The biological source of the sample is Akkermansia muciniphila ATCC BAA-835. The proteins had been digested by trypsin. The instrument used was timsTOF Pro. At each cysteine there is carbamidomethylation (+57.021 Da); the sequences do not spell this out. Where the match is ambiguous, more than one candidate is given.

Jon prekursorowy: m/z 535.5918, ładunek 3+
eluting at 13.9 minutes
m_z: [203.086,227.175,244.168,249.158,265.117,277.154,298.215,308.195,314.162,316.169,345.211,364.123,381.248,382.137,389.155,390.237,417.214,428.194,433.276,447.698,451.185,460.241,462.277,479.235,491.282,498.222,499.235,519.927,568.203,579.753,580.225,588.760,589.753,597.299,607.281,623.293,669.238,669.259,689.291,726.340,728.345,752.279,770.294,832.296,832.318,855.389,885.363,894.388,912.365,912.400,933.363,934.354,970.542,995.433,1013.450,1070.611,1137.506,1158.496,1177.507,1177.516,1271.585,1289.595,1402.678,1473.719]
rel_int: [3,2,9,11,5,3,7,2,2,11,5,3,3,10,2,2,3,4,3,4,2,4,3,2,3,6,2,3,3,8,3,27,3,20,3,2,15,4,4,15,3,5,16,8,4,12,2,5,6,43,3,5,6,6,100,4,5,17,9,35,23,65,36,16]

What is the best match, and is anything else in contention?
MAILYTGEEHDTPK
ID confidence: 0.99

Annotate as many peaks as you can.
* 244.17 = y2
* 345.21 = y3
* 460.24 = y4
* 597.30 = y5
* 726.34 = y6
* 855.39 = y7
* 428.19 = y7(2+)
* 912.40 = y8
* 1013.45 = y9
* 588.76 = y10(2+)
* 1289.60 = y11
* 1402.68 = y12
* 1473.72 = y13
* 203.09 = b2
* 316.17 = b3
* 894.39 = y8-H2O
* 447.70 = y8-H2O(2+)
* 995.43 = y9-H2O
* 498.22 = y9-H2O(2+)
* 1158.50 = y10-H2O
* 579.75 = y10-H2O(2+)
* 1271.59 = y11-H2O
* 728.35 = y13-H2O(2+)
* 227.18 = internal IL
* 249.16 = internal LY-CO
* 265.12 = internal YT
* 277.15 = internal LY
* 364.12 = internal EHD-H2O
* 382.14 = internal EHD
* 390.24 = internal ILY
* 491.28 = internal ILYT

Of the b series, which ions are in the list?
b2 and b3.